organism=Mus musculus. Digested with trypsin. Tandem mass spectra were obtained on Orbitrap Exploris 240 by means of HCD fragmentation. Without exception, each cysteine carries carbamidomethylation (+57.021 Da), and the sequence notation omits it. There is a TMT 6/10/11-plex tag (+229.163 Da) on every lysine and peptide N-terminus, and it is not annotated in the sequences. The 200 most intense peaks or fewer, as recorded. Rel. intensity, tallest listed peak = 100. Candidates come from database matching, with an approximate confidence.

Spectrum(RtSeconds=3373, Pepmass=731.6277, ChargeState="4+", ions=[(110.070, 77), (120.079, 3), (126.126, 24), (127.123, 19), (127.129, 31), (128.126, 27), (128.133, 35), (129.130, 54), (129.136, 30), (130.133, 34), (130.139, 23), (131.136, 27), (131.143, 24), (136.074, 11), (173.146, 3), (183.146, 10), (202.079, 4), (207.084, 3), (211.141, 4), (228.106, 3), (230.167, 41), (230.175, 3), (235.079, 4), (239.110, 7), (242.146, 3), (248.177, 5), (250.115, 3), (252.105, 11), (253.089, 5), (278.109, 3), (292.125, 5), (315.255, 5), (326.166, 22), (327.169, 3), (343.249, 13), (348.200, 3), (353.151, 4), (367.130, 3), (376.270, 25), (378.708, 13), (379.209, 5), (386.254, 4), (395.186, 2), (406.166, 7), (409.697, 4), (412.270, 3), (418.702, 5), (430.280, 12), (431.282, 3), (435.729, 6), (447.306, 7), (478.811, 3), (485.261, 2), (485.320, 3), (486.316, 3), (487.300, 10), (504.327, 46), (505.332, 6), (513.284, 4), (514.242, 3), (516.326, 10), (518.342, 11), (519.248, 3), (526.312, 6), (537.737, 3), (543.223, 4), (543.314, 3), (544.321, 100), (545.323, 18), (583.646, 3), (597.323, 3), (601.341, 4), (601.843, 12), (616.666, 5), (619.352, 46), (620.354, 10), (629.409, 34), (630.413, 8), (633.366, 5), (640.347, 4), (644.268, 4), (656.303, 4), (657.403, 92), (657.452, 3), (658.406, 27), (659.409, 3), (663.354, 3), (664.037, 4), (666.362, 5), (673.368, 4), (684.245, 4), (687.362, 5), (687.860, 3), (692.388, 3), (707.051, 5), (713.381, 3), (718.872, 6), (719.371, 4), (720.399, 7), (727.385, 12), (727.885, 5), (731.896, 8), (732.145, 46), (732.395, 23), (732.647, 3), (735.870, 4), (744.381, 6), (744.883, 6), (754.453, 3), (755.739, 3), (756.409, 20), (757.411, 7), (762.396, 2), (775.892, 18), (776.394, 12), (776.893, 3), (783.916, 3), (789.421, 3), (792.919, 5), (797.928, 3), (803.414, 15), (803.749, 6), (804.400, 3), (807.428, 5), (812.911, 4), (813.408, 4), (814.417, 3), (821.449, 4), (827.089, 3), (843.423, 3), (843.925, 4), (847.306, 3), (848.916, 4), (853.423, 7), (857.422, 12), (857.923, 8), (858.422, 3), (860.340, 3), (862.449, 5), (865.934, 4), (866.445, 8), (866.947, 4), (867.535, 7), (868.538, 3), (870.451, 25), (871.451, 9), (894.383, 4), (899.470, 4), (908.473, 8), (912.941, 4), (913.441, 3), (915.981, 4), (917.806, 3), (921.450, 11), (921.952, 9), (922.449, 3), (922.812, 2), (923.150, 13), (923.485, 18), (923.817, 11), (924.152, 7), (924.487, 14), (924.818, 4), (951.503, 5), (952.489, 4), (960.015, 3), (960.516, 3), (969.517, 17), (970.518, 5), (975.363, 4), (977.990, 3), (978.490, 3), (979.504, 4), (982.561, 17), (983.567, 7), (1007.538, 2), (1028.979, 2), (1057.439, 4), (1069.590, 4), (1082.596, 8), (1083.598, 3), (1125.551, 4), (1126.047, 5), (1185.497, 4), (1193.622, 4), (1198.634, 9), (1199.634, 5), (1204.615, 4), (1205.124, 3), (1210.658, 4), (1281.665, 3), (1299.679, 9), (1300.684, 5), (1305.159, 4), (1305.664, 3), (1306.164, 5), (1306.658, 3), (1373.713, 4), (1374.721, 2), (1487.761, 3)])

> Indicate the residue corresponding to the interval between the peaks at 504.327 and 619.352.
They sit 115.025 apart, and that matches aspartate (D) (residue mass 115.027).

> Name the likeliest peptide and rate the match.
#1 ISNIPLDSETHNYQIVNHDQK (prob. 0.99)

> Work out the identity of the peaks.
y1+ +K at 376.27; y2+ +Q at 504.33; y3+ +D at 619.35; y4+ +H at 756.41; y4++ at 378.71; y5+ +N at 870.45; y5++ at 435.73; y6+ +V at 969.52; y6++ at 485.26; y7+ +I at 1082.60; y8+ +Q at 1210.66; y9+ +Y at 1373.71; y9++ at 687.36; y10+ +N at 1487.76; y10++ at 744.38; y11++ +H at 812.91; y15++ at 1028.98; b1+ +I at 343.25; b2+ +S at 430.28; b3+ +N at 544.32; b4+ +I at 657.40; b5+ +P at 754.45; b6+ +L at 867.54; b7+ +D at 982.56; b8+ +S at 1069.59; b9+ +E at 1198.63; b10+ +T at 1299.68; b11++ +H at 718.87; b12++ +N at 775.89; b13++ +Y at 857.42; b14++ +Q at 921.45; b15++ +I at 977.99; y2-H2O+ at 486.32; y2-NH3+ at 487.30; y3-H2O+ at 601.34; y5-NH3+ at 853.42; y6-H2O+ at 951.50; y6-NH3+ at 952.49; y8-NH3+ at 1193.62; y8-NH3++ at 597.32; y10-NH3++ at 735.87; y11-NH3++ at 804.40; b2-H2O+ at 412.27; b3-H2O+ at 526.31; b10-H2O+ at 1281.67; b13-NH3++ at 848.92; b14-NH3++ at 912.94; a1+ at 315.26; a3+ at 516.33; a4+ at 629.41; IP-CO internal at 183.15; SN internal at 202.08; IP internal at 211.14; TH internal at 239.11; QI internal at 242.15; NY-CO internal at 250.12; HN internal at 252.11; HD internal at 253.09; NY internal at 278.11; YQ internal at 292.13; PLD internal at 326.17; THN internal at 353.15; NHD internal at 367.13; NYQ internal at 406.17; NYQI internal at 519.25; HNYQ internal at 543.22; Imm-H at 110.07; Imm-Y at 136.07; whole tag at 230.17; tag reporter at 126.13; tag reporter at 127.12; tag reporter at 127.13; tag reporter at 128.13; tag reporter at 128.13; tag reporter at 129.13; tag reporter at 129.14; tag reporter at 130.13; tag reporter at 130.14; tag reporter at 131.14; tag reporter at 131.14; PLD internal 13C at 327.17; y4++ 13C at 379.21; b2+ 13C at 431.28; y2+ 13C at 505.33; b3+ 13C at 545.32; y3+ 13C at 620.35; a4+ 13C at 630.41; b4+ 13C at 658.41; b4+ 13C2 at 659.41; y9++ 13C at 687.86; b11++ 13C at 719.37; y10++ 13C at 744.88; y4+ 13C at 757.41; b12++ 13C at 776.39; b12++ 13C2 at 776.89; y11++ 13C at 813.41; b13++ 13C at 857.92; b13++ 13C2 at 858.42; b6+ 13C at 868.54; y5+ 13C at 871.45; b14-NH3++ 13C at 913.44; b14++ 13C at 921.95; b14++ 13C2 at 922.45; y6+ 13C at 970.52; b15++ 13C at 978.49; b7+ 13C at 983.57; y7+ 13C at 1083.60; b9+ 13C at 1199.63; b10+ 13C at 1300.68; y9+ 13C at 1374.72